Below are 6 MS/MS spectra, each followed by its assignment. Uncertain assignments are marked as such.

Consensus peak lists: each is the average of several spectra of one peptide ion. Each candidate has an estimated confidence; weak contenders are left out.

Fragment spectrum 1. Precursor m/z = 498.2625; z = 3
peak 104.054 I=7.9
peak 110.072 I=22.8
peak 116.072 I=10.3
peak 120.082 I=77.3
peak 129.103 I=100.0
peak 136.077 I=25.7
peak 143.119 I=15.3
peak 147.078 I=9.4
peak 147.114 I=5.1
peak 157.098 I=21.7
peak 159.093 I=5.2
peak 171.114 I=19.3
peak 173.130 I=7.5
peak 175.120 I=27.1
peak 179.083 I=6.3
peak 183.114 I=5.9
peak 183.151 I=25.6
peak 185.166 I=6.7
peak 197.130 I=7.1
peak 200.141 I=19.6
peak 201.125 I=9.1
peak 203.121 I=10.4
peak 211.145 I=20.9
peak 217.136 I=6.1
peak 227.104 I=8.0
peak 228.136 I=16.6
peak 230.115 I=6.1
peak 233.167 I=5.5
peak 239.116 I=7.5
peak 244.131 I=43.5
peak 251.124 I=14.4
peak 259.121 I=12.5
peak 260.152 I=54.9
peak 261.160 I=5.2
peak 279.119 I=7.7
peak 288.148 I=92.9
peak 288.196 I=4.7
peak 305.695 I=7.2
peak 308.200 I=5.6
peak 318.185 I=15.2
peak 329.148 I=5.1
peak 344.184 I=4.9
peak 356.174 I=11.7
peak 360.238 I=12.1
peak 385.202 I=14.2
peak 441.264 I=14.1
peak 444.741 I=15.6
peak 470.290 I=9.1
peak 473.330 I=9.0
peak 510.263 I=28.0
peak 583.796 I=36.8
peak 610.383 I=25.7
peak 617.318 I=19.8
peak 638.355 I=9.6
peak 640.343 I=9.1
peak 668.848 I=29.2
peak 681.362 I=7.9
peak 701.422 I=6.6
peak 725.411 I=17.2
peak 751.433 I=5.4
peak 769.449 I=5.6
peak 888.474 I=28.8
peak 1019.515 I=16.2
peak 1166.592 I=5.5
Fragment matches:
ion	m/z
y1 +R	175.120
y3 +GK	360.238
y5 +HL	610.383
y5++	305.695
y6 +D	725.411
y7 +Y	888.474
y7++	444.741
y8 +M	1019.515
y8++	510.263
y9 +F	1166.592
y9++	583.796
y10++ +L	640.343
y11++ +G	668.848
b1 +[+43.0058]-I	157.098
a1	129.103
int(GL-CO)	143.119
int(GL)	171.114
int(LF-CO)	233.167
int(FM-CO)	251.124
int(LF)	261.160
int(FM)	279.119
int(GLF)	318.185
imm. M	104.054
imm. H	110.072
imm. F	120.082
imm. Y	136.077
Candidate sequences:
1. [+43.0058]-IGLFMYDHLGKR (confidence 0.99)

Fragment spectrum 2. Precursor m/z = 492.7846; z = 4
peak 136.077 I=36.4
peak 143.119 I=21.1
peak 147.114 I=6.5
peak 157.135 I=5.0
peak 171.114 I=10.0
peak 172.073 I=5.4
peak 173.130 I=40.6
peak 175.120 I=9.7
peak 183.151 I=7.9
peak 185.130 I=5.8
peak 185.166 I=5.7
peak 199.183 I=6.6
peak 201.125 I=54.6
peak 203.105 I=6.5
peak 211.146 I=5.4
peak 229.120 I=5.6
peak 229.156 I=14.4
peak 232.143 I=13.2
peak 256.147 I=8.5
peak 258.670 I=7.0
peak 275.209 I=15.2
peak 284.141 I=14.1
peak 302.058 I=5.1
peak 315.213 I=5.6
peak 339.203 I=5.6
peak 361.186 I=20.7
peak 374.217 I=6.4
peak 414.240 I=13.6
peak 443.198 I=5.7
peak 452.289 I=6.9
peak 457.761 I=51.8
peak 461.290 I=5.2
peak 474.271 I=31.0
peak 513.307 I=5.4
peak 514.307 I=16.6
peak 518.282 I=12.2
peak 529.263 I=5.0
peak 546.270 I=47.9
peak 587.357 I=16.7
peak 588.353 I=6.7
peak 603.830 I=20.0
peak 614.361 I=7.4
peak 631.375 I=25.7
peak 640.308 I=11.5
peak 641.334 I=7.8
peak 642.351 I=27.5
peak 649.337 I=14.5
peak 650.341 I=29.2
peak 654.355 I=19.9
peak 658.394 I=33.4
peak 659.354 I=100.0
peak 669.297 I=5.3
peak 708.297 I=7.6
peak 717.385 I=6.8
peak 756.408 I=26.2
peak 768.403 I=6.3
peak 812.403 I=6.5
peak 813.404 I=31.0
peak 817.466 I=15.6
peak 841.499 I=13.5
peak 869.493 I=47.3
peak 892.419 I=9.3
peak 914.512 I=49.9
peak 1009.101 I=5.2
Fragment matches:
ion	m/z
y1 +K	147.114
y2 +K	275.209
y5 +LQD	631.375
y6 +W	817.466
y7 +P	914.512
y7++	457.761
y8++ +L	514.307
y10++ +SL	614.361
b2 +DL	229.120
b6	642.351
b3-H2O	339.203
b4-H2O	452.289
a2	201.125
int(KLDG)	414.240
int(PWLQD)	640.308
int(PWLQDK)	768.403
Candidate sequences:
1. DLKLDGVSLLPWLQDKK (confidence 0.50)
2. DLKLDGVSLLPWLQ[+0.9840]NKK (confidence 0.25)
3. DLKLDGVSLLPWLQN[+0.9840]KK (confidence 0.15)

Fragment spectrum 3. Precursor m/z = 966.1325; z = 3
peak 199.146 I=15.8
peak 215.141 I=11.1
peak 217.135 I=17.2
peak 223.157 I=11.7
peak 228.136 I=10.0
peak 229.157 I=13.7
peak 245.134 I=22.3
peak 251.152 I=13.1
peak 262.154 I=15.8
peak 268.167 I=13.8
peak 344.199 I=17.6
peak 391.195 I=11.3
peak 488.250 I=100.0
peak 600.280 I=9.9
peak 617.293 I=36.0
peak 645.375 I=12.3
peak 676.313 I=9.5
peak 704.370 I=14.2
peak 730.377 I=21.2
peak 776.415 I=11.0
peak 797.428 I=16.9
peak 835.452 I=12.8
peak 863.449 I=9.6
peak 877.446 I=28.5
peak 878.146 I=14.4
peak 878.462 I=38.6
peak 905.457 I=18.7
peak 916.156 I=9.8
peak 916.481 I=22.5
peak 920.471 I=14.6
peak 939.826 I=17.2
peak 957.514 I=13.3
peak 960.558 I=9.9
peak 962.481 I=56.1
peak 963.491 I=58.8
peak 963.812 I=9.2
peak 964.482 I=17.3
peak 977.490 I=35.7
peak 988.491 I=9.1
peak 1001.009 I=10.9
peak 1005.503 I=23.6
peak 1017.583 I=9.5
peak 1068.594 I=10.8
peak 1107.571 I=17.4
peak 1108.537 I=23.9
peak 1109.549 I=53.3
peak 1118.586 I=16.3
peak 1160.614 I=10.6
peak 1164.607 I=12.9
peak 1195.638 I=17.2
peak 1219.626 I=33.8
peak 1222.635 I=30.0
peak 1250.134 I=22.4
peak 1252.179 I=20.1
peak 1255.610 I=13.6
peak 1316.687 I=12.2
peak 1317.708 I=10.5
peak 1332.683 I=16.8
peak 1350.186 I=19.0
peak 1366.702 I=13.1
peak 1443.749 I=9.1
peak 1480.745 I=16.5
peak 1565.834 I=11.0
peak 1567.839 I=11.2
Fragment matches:
ion	m/z
y7	645.375
y8 +M	776.415
y9 +S	863.449
y10 +G	920.471
y11 +G	977.490
y12 +M	1108.537
y13 +F	1255.610
b9-H2O	916.481
Candidate sequences:
1. GTLYGM[+15.9949]PVVAAAFEFAFMGGSMGSVVGAR (confidence 0.90)

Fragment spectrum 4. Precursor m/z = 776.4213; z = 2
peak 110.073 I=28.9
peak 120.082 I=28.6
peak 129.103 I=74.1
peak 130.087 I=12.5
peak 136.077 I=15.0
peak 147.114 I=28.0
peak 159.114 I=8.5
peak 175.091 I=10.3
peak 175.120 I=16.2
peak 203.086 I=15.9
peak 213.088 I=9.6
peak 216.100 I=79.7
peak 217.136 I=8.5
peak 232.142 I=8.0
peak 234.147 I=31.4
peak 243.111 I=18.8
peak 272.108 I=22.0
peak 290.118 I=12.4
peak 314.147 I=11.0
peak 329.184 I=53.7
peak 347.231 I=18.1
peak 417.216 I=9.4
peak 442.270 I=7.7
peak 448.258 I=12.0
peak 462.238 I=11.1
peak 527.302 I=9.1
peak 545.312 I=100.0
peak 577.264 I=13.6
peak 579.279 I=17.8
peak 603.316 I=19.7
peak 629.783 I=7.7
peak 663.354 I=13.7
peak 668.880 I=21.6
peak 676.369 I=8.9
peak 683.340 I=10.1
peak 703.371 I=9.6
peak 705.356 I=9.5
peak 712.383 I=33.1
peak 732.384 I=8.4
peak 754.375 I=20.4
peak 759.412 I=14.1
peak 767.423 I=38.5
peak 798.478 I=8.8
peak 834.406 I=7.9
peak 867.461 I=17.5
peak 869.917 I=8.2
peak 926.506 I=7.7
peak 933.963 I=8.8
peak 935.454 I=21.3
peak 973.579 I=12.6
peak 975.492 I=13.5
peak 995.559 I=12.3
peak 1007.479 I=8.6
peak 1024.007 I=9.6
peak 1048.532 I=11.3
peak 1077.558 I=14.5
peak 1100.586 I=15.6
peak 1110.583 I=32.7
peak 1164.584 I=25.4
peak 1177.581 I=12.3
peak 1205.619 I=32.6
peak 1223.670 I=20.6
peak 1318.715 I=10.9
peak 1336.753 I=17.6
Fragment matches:
ion	m/z
y1 +K	147.114
y2 +S	234.147
y3 +I	347.231
y7	683.340
y8 +A	754.375
y9 +I	867.461
y10 +K	995.559
y11 +D	1110.583
y12 +I	1223.670
y13 +L	1336.753
y13++	668.880
b2 +SQ	216.100
b3 +L	329.184
b4 +I	442.270
b7 +DKI	798.478
b12	1205.619
b12++	603.316
b13 +I	1318.715
b14++ +S	703.371
y1-H2O	129.103
y1-NH3	130.087
parent-H2O++	767.423
Candidate sequences:
1. SQLIDKIAAGADISK with a sodium ion in place of a proton (+21.982 Da) (unlocalised) (confidence 0.99)

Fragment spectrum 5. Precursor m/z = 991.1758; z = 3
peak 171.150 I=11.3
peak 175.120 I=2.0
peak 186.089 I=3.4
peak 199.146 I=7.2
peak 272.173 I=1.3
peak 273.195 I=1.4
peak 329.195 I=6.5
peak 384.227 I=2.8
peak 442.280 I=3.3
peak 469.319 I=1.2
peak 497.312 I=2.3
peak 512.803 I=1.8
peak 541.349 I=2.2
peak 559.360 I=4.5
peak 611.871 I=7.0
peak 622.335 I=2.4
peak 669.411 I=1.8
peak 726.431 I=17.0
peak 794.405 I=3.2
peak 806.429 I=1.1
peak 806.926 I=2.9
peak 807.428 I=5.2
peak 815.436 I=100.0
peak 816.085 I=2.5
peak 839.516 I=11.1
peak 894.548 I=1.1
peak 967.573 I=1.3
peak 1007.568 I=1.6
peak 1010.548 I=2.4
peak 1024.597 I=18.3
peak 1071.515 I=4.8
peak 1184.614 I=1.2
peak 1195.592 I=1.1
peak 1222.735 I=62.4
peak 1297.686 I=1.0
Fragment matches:
ion	m/z
y1 +R	175.120
y2 +P	272.173
y3 +G	329.195
y4 +L	442.280
y5 +V	541.349
y6 +Q	669.411
y7 +G	726.431
y8 +L	839.516
y9 +Q	967.573
y10 +G	1024.597
y10++	512.803
y12 +VV	1222.735
y12++	611.871
y10-NH3	1007.568
int(VV-CO)	171.150
int(GQ)	186.089
int(VV)	199.146
int(VVGQ)	384.227
Candidate sequences:
1. GEM[+15.9949]NFDVVIASPDAMRVVGQLGQVLGPR (confidence 0.55)
2. GEMNFDVVIASPDAM[+15.9949]RVVGQLGQVLGPR (confidence 0.35)

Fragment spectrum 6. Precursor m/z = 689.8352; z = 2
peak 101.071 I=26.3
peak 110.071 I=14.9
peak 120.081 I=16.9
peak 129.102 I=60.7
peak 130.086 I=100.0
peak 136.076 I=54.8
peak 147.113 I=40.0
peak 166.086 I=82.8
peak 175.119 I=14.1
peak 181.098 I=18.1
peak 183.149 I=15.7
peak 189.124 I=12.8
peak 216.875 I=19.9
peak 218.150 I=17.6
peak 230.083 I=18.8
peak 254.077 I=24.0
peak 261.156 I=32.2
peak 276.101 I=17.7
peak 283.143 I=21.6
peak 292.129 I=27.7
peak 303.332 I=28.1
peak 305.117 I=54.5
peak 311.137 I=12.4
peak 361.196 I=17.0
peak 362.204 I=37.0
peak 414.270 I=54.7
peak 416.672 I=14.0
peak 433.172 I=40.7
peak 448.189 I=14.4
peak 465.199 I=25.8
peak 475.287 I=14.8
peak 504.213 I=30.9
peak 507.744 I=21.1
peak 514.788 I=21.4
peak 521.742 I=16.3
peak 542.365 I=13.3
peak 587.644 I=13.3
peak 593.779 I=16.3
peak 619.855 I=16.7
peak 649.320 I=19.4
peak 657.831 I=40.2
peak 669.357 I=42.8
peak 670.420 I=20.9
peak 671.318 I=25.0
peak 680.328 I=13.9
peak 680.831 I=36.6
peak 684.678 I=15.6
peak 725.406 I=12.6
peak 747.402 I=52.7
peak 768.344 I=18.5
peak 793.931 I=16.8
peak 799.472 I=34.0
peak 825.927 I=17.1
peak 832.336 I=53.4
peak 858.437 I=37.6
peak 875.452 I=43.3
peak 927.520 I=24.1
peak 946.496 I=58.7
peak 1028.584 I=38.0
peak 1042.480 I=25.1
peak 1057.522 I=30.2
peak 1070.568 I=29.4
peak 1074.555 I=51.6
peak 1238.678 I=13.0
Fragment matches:
ion	m/z
y1 +K	147.113
y2 +N	261.156
y3 +T	362.204
y4 +L	475.287
y7 +GSQ	747.402
y8 +Q	875.452
y9 +A	946.496
y10 +Q	1074.555
b2 +[+58.0055]-VM[+15.9949]	305.117
b3 +Q	433.172
b4 +A	504.213
y1-H2O	129.102
y8-NH3	858.437
y10-NH3	1057.522
a1	130.086
parent-CH4SO++	657.831
parent-H2O++	680.831
imm. Q	101.071
Candidate sequences:
1. [+58.0055]-VM[+15.9949]QAQGSQLTNK (confidence 0.99)

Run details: Material from Escherichia coli was analysed. Which fragmentation method? HCD.